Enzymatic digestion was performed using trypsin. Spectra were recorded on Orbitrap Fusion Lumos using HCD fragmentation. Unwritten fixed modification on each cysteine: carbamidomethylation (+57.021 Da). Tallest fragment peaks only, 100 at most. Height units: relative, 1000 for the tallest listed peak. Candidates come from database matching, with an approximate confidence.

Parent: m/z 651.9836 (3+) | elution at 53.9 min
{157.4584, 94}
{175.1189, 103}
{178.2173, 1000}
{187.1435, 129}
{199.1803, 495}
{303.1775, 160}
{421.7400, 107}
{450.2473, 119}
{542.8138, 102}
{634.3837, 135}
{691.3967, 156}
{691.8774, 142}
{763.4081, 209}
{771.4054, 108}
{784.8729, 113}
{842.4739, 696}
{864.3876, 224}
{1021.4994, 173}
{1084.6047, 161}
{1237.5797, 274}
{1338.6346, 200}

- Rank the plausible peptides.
  IICTGATSEEEAK[+114.0429]FGAR (confident)

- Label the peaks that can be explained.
  y1 +R (175.1189), y3 +GA (303.1775), y4 +F (450.2473), y6 +AK[+114.0429] (763.4081), y8 +EE (1021.4994), y10 +SE (1237.5797), y11 +T (1338.6346), y15²⁺ (864.3876), a2 (199.1803)

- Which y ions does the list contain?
  y1, y3, y4, y6, y8, y10, y11 and y15.